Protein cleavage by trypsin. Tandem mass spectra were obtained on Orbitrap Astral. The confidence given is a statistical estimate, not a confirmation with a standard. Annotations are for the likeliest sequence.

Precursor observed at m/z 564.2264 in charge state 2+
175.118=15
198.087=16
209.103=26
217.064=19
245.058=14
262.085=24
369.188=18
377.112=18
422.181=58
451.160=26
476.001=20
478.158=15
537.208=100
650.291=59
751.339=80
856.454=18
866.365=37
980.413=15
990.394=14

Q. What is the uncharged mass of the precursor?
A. The neutral mass is 1126.438 Da, from (m/z − 1.00728) × 2.

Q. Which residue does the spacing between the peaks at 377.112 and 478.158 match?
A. gap=101.046; residue=threonine (T); residue mass=101.048

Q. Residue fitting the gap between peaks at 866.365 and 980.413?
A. Spacing 114.048 -> asparagine (N), residue mass 114.043.

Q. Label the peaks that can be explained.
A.
y(1) 175.118
y(3) 422.181
y(4) 537.208
y(5) 650.291
y(6) 751.339
y(7) 866.365
y(8) 980.413
b(2) 262.085
b(3) 377.112
b(4) 478.158
b(2)-CH4SO 198.087
b(2)-NH3 245.058

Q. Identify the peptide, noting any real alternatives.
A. M(+15.99)NDTIDSC(+57.02)R (0.99)

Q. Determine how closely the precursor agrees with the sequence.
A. Theory gives m/z 564.2264; the error is then -0.1 ppm.

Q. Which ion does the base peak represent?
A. That peak, m/z 537.208, is y(4): the last 4 residues (DSCR), charge 1+.